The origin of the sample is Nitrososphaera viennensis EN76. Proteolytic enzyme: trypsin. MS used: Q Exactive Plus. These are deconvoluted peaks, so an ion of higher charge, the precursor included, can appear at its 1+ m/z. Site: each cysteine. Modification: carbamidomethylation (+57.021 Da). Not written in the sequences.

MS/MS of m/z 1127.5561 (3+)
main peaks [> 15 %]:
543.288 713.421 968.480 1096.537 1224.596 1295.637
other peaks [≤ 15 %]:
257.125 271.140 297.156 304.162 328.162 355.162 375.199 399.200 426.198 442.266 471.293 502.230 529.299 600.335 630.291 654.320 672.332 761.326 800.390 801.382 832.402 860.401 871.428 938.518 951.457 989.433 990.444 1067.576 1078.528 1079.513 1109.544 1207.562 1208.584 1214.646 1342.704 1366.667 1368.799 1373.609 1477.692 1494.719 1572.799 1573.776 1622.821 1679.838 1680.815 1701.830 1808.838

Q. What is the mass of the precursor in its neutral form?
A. In daltons, 3379.646, from (m/z − 1.00728) × 3.

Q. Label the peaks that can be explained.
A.
| m/z | ion |
|---|---|
| 304.16 | y2 |
| 375.20 | y3 |
| 543.29 | y5 |
| 672.33 | y6 |
| 800.39 | y7 |
| 871.43 | y8 |
| 968.48 | y9 |
| 1096.54 | y10 |
| 1224.60 | y11 |
| 1295.64 | y12 |
| 1366.67 | y13 |
| 1494.72 | y14 |
| 1808.84 | y18 |
| 471.29 | b5 |
| 600.34 | b6 |
| 713.42 | b7 |
| 1067.58 | b10 |
| 1214.65 | b11 |
| 1342.70 | b12 |
| 1572.80 | b14 |
| 654.32 | y6-H2O |
| 951.46 | y9-NH3 |
| 1078.53 | y10-H2O |
| 1079.51 | y10-NH3 |
| 1207.56 | y11-NH3 |
| 1477.69 | y14-NH3 |
| 257.13 | internal QQ |
| 271.14 | internal AQA |
| 297.16 | internal QPA |
| 328.16 | internal AQQ |
| 355.16 | internal PQE |
| 399.20 | internal QAAQ |
| 426.20 | internal PAQE |
| 442.27 | internal KAEL |
| 502.23 | internal PQEF |
| 630.29 | internal PQEFQ |
| 761.33 | internal PQEFQM |

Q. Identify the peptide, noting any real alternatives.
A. {"IASKAELPQEFQMVEGGAQAAQQPAQEPAAER": "confident"}

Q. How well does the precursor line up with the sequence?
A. theoretical_mz=1127.5562; error=-0.1 ppm.

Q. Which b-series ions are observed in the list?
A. b5, b6, b7, b10, b11, b12 and b14.

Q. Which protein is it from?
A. Small ribosomal subunit protein uS3 (rps3p, A0A060HGH8), residues 182 to 213.

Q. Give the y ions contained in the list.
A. y2, y3, y5, y6, y7, y8, y9, y10, y11, y12, y13, y14 and y18.